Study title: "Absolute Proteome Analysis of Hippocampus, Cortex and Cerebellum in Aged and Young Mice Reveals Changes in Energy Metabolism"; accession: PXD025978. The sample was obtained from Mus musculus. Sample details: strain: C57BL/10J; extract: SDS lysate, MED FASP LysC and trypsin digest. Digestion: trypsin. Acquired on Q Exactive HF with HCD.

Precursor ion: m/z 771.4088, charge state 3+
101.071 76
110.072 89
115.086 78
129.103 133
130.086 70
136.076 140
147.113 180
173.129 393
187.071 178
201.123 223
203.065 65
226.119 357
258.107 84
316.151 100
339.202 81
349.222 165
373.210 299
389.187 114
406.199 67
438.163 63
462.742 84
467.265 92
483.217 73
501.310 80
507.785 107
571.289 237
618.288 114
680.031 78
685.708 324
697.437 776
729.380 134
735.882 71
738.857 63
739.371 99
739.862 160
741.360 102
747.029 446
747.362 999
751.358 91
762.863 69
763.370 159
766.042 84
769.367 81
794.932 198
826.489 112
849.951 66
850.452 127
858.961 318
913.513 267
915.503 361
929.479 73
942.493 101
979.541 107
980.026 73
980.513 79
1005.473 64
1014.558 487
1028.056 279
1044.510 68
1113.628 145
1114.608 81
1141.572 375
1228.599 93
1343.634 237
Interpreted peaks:
mz,ion
147.11,y_1 +K
501.31,y_4 +TRP
697.44,y_6 +PV
349.22,y_6^2
913.51,y_8 +SE
1014.56,y_9 +T
507.79,y_9^2
1113.63,y_10 +V
794.93,y_15^2
858.96,y_16^2 +Q
915.50,y_17^2 +I
979.54,y_18^2 +Q
1028.06,y_19^2 +P
685.71,y_19^3
187.07,b_2 +AD
258.11,b_3 +A
483.22,b_5 +PQ
129.10,y_1-18
130.09,y_1-17
849.95,y_16-18^2
850.45,y_16-17^2
339.20,int PQI
467.27,int PQIQ
101.07,immonium Q
Peptide call: ADAPQIQSSTSLVTSEPVTRPK (99%)
Theoretical neutral mass: 2311.2020 Da; Precursor error: +1.1 ppm; Backbone bonds with an ion: 12 of 21; Precursor neutral mass: 2311.205 Da